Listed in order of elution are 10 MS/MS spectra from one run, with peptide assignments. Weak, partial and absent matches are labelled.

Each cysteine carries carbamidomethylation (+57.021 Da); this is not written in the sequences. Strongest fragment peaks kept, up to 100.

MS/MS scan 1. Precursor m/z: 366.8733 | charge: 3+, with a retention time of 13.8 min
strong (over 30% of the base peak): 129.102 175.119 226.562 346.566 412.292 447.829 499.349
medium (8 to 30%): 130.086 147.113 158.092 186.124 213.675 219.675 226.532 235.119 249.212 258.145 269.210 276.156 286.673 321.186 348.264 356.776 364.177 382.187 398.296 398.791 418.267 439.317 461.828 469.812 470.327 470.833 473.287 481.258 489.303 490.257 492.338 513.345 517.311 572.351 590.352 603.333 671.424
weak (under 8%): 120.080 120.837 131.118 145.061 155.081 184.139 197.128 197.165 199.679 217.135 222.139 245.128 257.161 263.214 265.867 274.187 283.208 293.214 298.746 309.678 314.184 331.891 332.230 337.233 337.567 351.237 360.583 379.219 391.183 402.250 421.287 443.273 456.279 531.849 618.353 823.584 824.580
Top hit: HPFVTGQGKK (80%)
Identified fragments: 147.113 = y1 | 332.230 = y3 | 517.311 = y5 | 618.353 = y6 | 309.678 = y6²⁺ | 321.186 = y9³⁺ | 235.119 = b2 | 382.187 = b3 | 481.258 = b4 | 129.102 = y1-H2O | 130.086 = y1-NH3 | 364.177 = b3-H2O | 120.080 = imm(F)

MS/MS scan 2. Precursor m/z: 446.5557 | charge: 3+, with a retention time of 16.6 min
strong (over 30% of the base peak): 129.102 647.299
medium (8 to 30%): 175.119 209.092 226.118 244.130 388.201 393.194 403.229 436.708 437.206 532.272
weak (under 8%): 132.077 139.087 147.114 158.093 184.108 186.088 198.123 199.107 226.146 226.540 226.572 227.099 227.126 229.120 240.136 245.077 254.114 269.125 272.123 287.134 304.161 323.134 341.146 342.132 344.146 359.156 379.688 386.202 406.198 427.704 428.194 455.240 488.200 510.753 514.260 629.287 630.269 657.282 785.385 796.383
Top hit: unassigned

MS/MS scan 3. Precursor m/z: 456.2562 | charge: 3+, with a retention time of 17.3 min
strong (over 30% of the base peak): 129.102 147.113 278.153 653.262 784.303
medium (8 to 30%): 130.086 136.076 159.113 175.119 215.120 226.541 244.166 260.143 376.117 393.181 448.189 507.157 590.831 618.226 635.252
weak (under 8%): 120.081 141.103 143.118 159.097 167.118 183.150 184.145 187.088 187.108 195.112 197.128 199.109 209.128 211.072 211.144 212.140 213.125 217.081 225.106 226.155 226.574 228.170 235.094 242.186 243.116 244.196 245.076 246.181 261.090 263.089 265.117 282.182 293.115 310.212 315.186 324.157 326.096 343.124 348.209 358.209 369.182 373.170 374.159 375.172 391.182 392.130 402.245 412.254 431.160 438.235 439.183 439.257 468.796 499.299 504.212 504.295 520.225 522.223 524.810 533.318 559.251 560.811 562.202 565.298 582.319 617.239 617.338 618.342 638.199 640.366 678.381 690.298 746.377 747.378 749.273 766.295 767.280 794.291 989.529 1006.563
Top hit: SVDELKLNHRR (90%)
Identified fragments: 175.119 = y1 | 582.319 = y4 | 348.209 = y5²⁺ | 412.254 = y6²⁺ | 468.796 = y7²⁺ | 533.318 = y8²⁺ | 590.831 = y9²⁺ | 640.366 = y10²⁺ | 187.108 = b2 | 565.298 = y4-NH3 | 678.381 = y5-NH3 | 159.113 = a2
Probably co-isolated: KMMEDMK, charge 2, m/z 456.70; its peaks: 147.113 = y1 | 260.143 = b2 | 278.153 = y2 | 391.182 = b3 | 393.181 = y3 | 520.225 = b4 | 522.223 = y4 | 635.252 = b5 | 653.262 = y5 | 766.295 = b6 | 784.303 = y6

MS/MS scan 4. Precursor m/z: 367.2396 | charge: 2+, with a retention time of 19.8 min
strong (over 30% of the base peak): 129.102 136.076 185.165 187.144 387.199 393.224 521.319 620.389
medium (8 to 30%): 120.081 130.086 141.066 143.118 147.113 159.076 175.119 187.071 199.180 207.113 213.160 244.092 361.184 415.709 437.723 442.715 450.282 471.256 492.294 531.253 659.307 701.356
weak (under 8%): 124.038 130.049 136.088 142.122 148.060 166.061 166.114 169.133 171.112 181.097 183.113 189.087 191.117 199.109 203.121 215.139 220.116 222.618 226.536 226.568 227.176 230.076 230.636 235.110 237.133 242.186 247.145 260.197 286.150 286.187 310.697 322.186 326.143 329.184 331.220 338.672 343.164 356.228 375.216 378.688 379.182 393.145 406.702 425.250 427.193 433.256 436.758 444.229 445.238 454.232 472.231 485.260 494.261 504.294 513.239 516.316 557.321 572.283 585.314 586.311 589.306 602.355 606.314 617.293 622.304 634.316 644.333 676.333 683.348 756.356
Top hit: no peptide assigned

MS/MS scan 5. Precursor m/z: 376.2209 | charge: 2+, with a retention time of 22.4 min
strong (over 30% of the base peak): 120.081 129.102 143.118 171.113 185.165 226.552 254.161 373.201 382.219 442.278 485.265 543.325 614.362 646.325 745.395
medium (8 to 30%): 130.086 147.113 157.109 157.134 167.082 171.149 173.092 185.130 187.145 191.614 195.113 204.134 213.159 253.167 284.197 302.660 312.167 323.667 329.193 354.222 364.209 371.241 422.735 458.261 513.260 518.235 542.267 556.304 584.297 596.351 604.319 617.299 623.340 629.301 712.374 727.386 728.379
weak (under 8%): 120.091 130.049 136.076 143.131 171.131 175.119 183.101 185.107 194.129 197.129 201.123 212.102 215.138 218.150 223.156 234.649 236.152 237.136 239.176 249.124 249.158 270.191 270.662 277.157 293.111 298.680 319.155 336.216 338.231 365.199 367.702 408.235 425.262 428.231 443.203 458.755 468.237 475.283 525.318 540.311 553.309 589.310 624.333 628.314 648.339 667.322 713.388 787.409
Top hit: no reliable match

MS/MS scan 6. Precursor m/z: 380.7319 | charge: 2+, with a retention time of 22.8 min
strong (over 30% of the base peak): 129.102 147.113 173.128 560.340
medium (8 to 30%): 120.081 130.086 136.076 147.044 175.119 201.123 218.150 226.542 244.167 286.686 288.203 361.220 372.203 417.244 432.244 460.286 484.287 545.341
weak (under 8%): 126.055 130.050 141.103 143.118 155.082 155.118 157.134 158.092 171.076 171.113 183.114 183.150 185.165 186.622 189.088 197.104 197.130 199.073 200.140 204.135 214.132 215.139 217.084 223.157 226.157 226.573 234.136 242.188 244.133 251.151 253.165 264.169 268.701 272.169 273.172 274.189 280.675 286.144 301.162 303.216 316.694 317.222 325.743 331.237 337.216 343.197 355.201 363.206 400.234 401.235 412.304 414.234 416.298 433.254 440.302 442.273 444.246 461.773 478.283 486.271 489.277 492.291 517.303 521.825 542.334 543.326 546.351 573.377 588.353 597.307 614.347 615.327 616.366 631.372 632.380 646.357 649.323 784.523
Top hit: none found

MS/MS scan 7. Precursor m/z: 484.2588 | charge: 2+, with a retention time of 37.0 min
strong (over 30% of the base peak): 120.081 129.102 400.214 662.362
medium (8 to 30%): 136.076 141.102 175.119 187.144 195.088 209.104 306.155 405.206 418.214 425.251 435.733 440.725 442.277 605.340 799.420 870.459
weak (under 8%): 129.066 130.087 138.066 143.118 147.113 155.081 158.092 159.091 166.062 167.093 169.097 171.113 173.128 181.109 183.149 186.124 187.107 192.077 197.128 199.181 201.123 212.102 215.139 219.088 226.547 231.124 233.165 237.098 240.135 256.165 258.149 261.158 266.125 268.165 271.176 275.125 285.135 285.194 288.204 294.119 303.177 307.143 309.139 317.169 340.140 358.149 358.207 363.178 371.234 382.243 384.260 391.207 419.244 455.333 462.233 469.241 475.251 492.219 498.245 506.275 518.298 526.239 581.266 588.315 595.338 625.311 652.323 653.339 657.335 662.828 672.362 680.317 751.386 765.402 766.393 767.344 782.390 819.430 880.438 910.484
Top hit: unknown

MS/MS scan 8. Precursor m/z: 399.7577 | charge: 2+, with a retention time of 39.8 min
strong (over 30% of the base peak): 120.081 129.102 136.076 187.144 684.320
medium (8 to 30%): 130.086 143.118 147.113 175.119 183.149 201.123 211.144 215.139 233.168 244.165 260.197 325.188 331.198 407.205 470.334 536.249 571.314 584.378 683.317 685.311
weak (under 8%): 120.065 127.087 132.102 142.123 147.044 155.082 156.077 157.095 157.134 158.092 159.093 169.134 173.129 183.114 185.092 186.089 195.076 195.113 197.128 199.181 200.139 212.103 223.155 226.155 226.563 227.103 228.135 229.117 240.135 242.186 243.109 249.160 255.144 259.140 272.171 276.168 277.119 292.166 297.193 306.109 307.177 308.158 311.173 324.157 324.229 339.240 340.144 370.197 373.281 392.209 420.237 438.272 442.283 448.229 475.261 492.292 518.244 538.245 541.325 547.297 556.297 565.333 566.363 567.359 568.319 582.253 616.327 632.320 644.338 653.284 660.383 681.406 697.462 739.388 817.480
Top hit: no peptide assigned

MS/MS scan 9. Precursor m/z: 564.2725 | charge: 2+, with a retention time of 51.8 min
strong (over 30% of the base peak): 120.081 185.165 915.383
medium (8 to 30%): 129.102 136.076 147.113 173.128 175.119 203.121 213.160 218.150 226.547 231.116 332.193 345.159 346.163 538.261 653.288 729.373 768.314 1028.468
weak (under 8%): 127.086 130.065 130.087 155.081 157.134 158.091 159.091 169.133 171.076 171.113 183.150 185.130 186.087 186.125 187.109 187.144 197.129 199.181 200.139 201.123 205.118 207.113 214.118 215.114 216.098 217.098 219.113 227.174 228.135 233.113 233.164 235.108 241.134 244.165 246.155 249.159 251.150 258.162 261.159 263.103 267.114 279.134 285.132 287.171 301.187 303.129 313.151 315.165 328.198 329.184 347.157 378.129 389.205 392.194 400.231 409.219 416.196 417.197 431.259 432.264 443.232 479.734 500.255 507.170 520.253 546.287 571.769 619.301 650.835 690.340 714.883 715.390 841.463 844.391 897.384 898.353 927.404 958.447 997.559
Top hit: no peptide assigned

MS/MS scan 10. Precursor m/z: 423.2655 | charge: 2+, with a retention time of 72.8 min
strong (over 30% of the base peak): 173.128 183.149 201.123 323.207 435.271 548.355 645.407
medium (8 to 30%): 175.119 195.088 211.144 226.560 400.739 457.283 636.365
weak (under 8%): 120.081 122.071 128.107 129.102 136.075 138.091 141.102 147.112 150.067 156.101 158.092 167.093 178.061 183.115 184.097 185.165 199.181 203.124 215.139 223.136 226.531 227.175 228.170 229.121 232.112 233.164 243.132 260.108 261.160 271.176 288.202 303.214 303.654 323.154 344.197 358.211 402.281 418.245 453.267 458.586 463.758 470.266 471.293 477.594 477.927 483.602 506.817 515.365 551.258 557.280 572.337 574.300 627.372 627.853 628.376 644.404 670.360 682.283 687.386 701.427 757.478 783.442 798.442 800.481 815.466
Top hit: SLPIFLR (85%)
Identified fragments: 175.119 = y1 | 288.202 = y2 | 435.271 = y3 | 548.355 = y4 | 645.407 = y5 | 323.207 = y5²⁺ | 201.123 = b2 | 158.092 = y1-NH3 | 271.176 = y2-NH3 | 418.245 = y3-NH3 | 628.376 = y5-NH3 | 183.115 = b2-H2O | 173.128 = a2 | 183.149 = int(LP-CO) | 211.144 = int(LP) | 233.164 = int(IF-CO) | 261.160 = int(IF) | 358.211 = int(PIF) | 471.293 = int(LPIF) | 120.081 = imm(F)

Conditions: organism=Fervidobacterium pennivorans DSM 9078. The sample: strain: DSM 9078; genome: CP003260. Peptides were generated by digestion with trypsin. The instrument used was Orbitrap Exploris 480.